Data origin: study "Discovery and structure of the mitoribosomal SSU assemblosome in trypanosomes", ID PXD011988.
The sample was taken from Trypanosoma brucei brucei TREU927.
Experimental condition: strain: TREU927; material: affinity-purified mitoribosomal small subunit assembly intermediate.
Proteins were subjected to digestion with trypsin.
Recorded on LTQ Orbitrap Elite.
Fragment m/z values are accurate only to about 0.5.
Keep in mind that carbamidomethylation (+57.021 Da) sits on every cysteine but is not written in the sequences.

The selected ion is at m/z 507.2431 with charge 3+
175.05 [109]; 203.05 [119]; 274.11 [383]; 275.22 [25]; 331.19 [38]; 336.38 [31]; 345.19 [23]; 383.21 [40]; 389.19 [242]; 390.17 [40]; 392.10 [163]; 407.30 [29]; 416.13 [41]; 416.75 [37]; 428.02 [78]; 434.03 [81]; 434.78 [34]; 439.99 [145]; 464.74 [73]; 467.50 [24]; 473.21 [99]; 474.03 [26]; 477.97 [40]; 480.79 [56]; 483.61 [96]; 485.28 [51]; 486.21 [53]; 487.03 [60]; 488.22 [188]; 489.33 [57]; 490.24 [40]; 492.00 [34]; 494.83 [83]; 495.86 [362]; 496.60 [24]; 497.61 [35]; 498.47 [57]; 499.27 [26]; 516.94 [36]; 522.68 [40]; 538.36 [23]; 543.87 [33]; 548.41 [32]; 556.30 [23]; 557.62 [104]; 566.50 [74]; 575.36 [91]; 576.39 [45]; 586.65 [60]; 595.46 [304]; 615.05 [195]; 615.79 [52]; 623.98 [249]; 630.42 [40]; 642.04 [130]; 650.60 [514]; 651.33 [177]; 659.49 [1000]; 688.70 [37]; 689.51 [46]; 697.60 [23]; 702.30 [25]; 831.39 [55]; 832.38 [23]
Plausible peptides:
1. AMQNKEENSVDVR (0.99)
Calculated mass: 1518.7097 Da; Share of listed intensity explained: 52%; Cleavages seen: 11 of 12; Protein: PROP1-like PPR domain-containing protein (TB927.1.2990, Q4GYS4); Protein positions: 912-924; Observed mass: 1518.707 Da; Order taken from the database: K5-E6
Peak labels: 175.05 is y1, 203.05 is b2, 274.11 is y2, 331.19 is b3, 345.19 is y6^2, 389.19 is y3, 390.17 is y3 M+1, 416.13 is b7^2, 439.99 is y11^3, 473.21 is b8^2, 483.61 is y12^3, 488.22 is y4, 489.33 is y4 M+1, 538.36 is y9^2, 575.36 is y5, 576.39 is y5 M+1, 595.46 is y10^2, 623.98 is b11^2, 659.49 is y11^2, 702.30 is b6, 831.39 is b7, 832.38 is b7 M+1